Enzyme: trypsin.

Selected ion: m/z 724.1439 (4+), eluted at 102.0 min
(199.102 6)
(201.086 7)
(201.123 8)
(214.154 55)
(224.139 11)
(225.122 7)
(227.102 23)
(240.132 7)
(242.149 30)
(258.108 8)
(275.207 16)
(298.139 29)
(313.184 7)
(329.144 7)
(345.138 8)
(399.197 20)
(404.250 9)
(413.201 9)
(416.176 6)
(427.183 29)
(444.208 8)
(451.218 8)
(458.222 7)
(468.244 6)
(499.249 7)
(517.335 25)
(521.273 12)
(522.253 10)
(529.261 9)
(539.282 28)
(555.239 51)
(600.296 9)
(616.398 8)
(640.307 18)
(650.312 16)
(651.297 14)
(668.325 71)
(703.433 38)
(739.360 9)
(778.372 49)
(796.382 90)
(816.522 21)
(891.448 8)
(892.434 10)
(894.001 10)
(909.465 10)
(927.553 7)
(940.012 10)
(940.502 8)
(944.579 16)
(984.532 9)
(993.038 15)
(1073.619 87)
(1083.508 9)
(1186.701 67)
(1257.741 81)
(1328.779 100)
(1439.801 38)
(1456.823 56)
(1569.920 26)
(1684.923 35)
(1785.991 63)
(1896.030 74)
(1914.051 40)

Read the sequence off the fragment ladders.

Given a precursor m/z of 724.1439 and a charge of 4+, the neutral mass equals 2892.546 Da.

Stepping through the y ions from the C-terminus, beginning from water plus a proton (19.018):
y2 275.207: +256.189 = a gap consistent with K + K
y3 404.250: +129.043 = E
y4 517.335: +113.085 = L/I
y5 616.398: +99.063 = V
y6 703.433: +87.035 = S
y7 816.522: +113.089 = L/I
y8 944.579: +128.057 = Q
y9 1073.619: +129.040 = E
y10 1186.701: +113.082 = L/I
y11 1257.741: +71.040 = A
y12 1328.779: +71.038 = A
y13 1456.823: +128.044 = Q
y14 1569.920: +113.097 = L/I
y16 1785.991: +216.071 = a gap (could be D + T, or E + S, in either order)
y17 1914.051: +128.060 = Q
Delta mass, final y ion to intact peptide (MH+): 979.50 = an unread stretch

b ladder, read from the N-terminal end, beginning with a proton (1.007):
b2 242.149: +241.142 = a gap (could be L/I + Q, in either order)
b4 468.244: +226.095 = a gap (could be E + P, in either order)
b5 539.282: +71.038 = A
b6 668.325: +129.043 = E
b7 796.382: +128.057 = Q
b8 909.465: +113.083 = L/I

Across the two ladders, b 909.465 to the complement of y 1914.051: 71.05 = A

Together the steps give [241.142][226.095]AEQLAQ[216.071]LQAALEQLSVLE[256.189], with each open stretch written as its mass. Any L could be I.

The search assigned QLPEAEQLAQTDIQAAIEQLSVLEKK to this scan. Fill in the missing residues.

- QL: calculated 241.143, observed 241.142
- PE: calculated 226.095, observed 226.095
- TD: calculated 216.075, observed 216.071
- KK: calculated 256.190, observed 256.189
Whole peptide: calculated 2892.544 Da, measured 2892.546.

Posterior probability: 0.99
Annotated peaks: 201.09 EA internal | 201.12 LS internal | 214.15 a2 | 224.14 b2-H2O | 225.12 b2-NH3 | 227.10 PE internal | 242.15 b2 | 258.11 EQ internal | 275.21 y2 | 298.14 PEA internal | 313.18 QLA internal | 329.14 AEQ internal | 345.14 QTD internal | 404.25 y3 | 416.18 AQTD internal | 427.18 PEAE internal | 451.22 b4-NH3 | 458.22 QTDI internal | 468.24 b4 | 517.34 y4 | 521.27 b5-H2O | 522.25 b5-NH3 | 539.28 b5 | 555.24 PEAEQ internal | 616.40 y5 | 650.31 b6-H2O | 651.30 b6-NH3 | 668.33 b6 | 703.43 y6 | 778.37 b7-H2O | 796.38 b7 | 816.52 y7 | 891.45 b8-H2O | 892.43 b8-NH3 | 909.47 b8 | 927.55 y8-NH3 | 944.58 y8 | 984.53 y18-NH3++ | 993.04 y18++ | 1073.62 y9 | 1186.70 y10 | 1257.74 y11 | 1328.78 y12 | 1439.80 y13-NH3 | 1456.82 y13 | 1569.92 y14 | 1785.99 y16 | 1896.03 y17-H2O | 1914.05 y17